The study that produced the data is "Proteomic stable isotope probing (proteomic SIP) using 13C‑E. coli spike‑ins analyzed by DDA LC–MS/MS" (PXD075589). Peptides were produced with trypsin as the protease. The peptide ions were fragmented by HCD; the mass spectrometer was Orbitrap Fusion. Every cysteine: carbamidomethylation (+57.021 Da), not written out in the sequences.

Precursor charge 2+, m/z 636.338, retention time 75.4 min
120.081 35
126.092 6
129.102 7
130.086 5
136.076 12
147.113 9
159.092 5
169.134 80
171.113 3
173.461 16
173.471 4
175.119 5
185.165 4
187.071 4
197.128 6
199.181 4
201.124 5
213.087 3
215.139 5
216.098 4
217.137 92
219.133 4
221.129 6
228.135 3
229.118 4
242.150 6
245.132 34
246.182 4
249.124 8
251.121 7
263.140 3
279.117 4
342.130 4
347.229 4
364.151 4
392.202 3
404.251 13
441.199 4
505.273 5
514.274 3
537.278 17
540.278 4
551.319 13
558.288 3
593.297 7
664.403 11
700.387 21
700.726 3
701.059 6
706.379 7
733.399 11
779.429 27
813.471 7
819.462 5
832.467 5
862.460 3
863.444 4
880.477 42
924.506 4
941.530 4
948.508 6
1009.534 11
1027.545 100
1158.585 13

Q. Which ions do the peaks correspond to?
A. 147.113 is y1 +K, 246.182 is y2 +V, 347.229 is y3 +T, 404.251 is y4 +G, 551.319 is y5 +F, 664.403 is y6 +L, 779.429 is y7 +D, 880.477 is y8 +T, 1027.545 is y9 +F, 514.274 is y9++, 1158.585 is y10 +M, 245.132 is b2 +LM, 392.202 is b3 +F, 129.102 is y1-H2O, 130.086 is y1-NH3, 862.460 is y8-H2O, 863.444 is y8-NH3, 1009.534 is y9-H2O, 505.273 is y9-H2O++, 217.137 is a2, 201.124 is internal TV, 221.129 is internal FT-CO, 229.118 is internal DL, 249.124 is internal FT, 251.121 is internal MF-CO, 279.117 is internal MF, 364.151 is internal FTD, 120.081 is imm F

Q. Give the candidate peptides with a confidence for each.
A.
* LMFTDLFGTVK [0.99]

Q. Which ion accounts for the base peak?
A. Identity of m/z 1027.545: y9 - the last 9 residues (FTDLFGTVK), charge 1+.

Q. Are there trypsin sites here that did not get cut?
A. Count: 0.